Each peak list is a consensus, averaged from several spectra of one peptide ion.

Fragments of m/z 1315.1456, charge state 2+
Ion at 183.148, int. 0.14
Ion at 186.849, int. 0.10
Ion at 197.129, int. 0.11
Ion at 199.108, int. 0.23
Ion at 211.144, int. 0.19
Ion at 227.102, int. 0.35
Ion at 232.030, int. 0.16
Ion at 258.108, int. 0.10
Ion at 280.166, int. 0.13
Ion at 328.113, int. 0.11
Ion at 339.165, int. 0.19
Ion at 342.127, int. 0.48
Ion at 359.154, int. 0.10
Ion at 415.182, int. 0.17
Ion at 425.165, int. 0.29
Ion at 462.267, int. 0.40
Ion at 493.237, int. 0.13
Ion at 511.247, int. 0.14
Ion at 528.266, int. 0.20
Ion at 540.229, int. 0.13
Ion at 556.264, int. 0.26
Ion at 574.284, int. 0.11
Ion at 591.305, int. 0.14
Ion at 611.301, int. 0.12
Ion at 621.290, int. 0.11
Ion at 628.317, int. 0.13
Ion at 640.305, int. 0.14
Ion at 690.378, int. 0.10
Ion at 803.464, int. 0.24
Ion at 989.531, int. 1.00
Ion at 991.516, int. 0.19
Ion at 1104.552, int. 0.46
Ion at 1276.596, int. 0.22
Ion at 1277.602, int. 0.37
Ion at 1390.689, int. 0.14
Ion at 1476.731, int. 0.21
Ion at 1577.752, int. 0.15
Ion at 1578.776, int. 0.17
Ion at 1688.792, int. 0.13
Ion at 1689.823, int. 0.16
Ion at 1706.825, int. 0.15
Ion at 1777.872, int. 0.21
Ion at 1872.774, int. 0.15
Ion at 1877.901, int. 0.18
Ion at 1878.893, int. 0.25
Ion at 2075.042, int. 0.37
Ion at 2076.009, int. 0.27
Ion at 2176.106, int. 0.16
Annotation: 183.15: a_2+, 211.14: b_2+, 342.13: PED internal, 415.18: N(+0.98)GEI internal, 462.27: y_4+, 528.27: a_5+, 540.23: PEDTP internal, 556.26: b_5+, 574.28: y_5-NH3+, 591.31: y_5+, 690.38: y_6+, 803.46: y_7+, 989.53: y_9+, 1104.55: y_10+, 1276.60: y_12+, 1476.73: y_14+, 1577.75: y_15+, 1578.78: y_15+ M+1, 1688.79: y_16-NH3+, 1689.82: y_16-NH3+ M+1, 1877.90: y_18+, 1878.89: y_18+ M+1
Best hit: LPEDTPVTAQTSIGDN(+0.98)GEIVESTVR
ID confidence: almost certain, 99%
Other contenders: none close
Modifications: deamidation on N16 | Molecular formula: C110H181N29O45 | Calculated monoisotopic mass: 2628.2766 Da | Share of listed intensity explained: 54% | Source protein: Glucans biosynthesis protein G (mdoG, P33136) | Residues: 439-463 | Residues the ladder does not order: L1-P2, E3-T5, P6-V7, T8-Q10, S12-I13, G14-D15, G17-E18, S22-R25

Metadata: Derived from Escherichia coli. Fragmentation technique: HCD.